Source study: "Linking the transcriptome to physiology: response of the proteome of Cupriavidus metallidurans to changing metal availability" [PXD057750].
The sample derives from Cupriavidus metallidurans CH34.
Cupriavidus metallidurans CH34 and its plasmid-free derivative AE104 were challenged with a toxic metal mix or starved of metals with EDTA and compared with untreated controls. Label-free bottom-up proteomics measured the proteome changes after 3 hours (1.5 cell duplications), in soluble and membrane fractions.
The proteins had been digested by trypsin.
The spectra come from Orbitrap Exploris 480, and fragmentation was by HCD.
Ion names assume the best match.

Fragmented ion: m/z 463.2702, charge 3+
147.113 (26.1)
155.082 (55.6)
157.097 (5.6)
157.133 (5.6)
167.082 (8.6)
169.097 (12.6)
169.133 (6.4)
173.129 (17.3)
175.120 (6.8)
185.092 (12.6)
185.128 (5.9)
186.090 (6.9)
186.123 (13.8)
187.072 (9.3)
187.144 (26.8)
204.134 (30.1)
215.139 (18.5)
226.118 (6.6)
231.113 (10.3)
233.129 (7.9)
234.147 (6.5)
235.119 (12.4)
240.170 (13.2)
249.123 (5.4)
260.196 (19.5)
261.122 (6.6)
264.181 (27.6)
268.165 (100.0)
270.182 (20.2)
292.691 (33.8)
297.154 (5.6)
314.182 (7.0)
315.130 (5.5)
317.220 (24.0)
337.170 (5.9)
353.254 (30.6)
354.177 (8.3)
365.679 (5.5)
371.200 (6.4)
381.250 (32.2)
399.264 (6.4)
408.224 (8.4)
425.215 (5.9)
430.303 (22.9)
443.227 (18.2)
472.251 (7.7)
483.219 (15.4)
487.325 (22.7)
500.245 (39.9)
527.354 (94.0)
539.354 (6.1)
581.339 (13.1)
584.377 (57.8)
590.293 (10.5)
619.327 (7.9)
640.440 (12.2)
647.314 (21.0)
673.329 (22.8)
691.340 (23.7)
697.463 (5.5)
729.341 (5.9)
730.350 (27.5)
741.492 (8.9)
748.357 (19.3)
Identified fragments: 268.165 [int. LPG] | 527.354 [y(5)] | 500.245 [b(5)] | 381.250 [int. LPGL] | 264.181 [y(5)++] | 730.350 [b(7)-H2O] | 187.144 [y(3)++] | 147.113 [y(1)] | 430.303 [y(4)] | 647.314 [b(6)] | 260.196 [y(2)] | 748.357 [b(7)] | 483.219 [b(5)-NH3] | 186.123 [b(1)] | 640.440 [y(6)] | 741.492 [y(7)] | 354.177 [b(4)-NH3] | 472.251 [a(5)] | 314.182 [b(3)] | 226.118 [b(2)-NH3] | 371.200 [b(4)] | 297.154 [b(3)-NH3] | 365.679 [b(7)-H2O++] | 315.130 [int. GAGE]
Peptide: [Carbamidomethyl]-KGAGEFTLPGLLK
Estimated confidence: 0.45
Next best: K[Carbamidomethyl]GAGEFTLPGLLK [0.30]; something else [0.25]
The peaks do not settle the modification site.
Observed mass: 1386.789 Da